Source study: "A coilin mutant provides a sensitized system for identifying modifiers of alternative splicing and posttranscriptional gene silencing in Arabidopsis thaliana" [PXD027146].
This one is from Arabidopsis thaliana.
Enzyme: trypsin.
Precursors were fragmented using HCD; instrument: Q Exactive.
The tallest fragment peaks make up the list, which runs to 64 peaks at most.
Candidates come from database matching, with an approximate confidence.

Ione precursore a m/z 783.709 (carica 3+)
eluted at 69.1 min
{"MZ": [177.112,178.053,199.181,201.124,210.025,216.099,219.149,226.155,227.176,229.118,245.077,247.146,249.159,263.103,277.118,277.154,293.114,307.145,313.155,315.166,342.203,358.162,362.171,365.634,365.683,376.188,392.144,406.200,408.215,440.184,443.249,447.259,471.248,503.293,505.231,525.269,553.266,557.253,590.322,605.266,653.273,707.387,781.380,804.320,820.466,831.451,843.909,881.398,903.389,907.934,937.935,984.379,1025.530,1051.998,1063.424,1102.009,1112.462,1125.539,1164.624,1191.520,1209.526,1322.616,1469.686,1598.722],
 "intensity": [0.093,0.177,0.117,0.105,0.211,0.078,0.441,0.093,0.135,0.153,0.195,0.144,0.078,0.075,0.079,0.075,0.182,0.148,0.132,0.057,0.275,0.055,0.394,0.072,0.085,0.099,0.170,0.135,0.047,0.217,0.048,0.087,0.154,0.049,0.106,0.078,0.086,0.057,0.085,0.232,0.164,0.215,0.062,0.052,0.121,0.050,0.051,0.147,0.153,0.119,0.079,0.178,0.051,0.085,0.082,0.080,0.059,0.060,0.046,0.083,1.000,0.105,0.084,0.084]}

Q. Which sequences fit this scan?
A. VFDIIYEFIPKSEDSC[+57.0215]VC[+57.0215]K (firm)

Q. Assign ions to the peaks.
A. 307.145 -> y2, 653.273 -> y5, 984.379 -> y8, 1112.462 -> y9, 1209.526 -> y10, 605.266 -> y10^2, 1322.616 -> y11, 1469.686 -> y12, 1598.722 -> y13, 881.398 -> y14^2, 937.935 -> y15^2, 1051.998 -> y17^2, 1125.539 -> y18^2, 247.146 -> b2, 362.171 -> b3, 1102.009 -> b18^2, 1191.520 -> y10-H2O, 219.149 -> a2, 199.181 -> internal-II-CO, 201.124 -> internal-DI-CO, 226.155 -> internal-PK, 227.176 -> internal-II, 229.118 -> internal-DI, 245.077 -> internal-ED, 249.159 -> internal-IY-CO, 263.103 -> internal-FD, 277.118 -> internal-EF, 277.154 -> internal-IY, 293.114 -> internal-YE, 342.203 -> internal-DII, 376.188 -> internal-FDI, 406.200 -> internal-IYE, 440.184 -> internal-YEF, 553.266 -> internal-IYEF
Probably co-isolated: SQVVKEGYTIHGNTGDQWSDLLGFAVASR/4 at m/z 784.64, with 216.099 -> b2, 315.166 -> b3, 503.293 -> y5, 707.387 -> y7, 820.466 -> y8